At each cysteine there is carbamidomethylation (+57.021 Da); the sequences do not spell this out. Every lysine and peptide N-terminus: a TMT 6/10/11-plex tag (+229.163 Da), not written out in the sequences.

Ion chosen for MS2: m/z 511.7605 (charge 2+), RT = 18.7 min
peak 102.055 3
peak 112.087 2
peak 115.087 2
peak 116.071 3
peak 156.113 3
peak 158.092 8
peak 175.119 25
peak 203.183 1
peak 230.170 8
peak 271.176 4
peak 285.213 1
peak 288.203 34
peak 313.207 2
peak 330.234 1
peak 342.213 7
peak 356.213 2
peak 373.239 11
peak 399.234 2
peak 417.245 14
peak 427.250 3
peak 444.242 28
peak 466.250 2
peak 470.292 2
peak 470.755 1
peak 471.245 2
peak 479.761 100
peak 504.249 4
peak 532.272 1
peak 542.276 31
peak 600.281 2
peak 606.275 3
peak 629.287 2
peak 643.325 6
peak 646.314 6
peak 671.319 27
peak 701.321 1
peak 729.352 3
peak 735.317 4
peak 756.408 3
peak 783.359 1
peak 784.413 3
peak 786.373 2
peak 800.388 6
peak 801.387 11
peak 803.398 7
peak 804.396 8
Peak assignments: y1 +R at 175.119, y2 +L at 288.203, y3 +E at 417.245, y6 +GDG at 646.314, b4 at 606.275, b5 +E at 735.317, y1-NH3 at 158.092, y2-NH3 at 271.176, y3-H2O at 399.234, y6-NH3 at 629.287, b4-CH4SO at 542.276, b5-CH4SO at 671.319, parent-CH4SO++ at 479.761, E immonium at 102.055, R-NH3 immonium at 112.087, whole tag at 230.170
Candidate sequences:
1. M[Oxidation]GDGELR (70%)
2. M[Oxidation]GGDELR (25%)
Precursor neutral mass: 1021.506 Da

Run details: The sample material stems from Rattus norvegicus. Proteins were digested with trypsin. Instrument: Q Exactive; fragmentation: HCD.